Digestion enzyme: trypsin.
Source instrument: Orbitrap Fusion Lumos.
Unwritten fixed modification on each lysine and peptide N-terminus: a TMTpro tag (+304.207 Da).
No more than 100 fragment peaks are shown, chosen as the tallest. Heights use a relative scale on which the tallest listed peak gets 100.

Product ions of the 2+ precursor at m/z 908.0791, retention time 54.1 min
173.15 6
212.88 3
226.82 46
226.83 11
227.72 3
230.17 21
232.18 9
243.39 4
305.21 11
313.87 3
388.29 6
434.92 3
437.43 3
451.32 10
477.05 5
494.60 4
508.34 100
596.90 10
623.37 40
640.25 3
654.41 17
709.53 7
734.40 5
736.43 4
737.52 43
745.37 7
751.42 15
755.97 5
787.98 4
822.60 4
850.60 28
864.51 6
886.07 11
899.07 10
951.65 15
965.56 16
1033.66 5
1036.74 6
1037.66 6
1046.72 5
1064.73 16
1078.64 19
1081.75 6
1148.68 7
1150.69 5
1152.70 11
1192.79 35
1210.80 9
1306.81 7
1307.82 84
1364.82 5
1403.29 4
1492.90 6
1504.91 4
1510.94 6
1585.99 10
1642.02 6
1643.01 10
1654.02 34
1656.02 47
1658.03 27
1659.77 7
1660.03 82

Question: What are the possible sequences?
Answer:
* KITLQN[Deamidated]GK (confident)

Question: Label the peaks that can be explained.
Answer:
451.32 → y1+
508.34 → y2+
623.37 → y3+
751.42 → y4+
864.51 → y5+
965.56 → y6+
1078.64 → y7+
737.52 → b1+
850.60 → b2+
951.65 → b3+
1064.73 → b4+
1192.79 → b5+
596.90 → b5++
1307.82 → b6+
654.41 → b6++
734.40 → y4-NH3+
1046.72 → b4-H2O+
709.53 → a1+
822.60 → a2+
1036.74 → a4+
899.07 → p-H2O++
305.21 → whole tag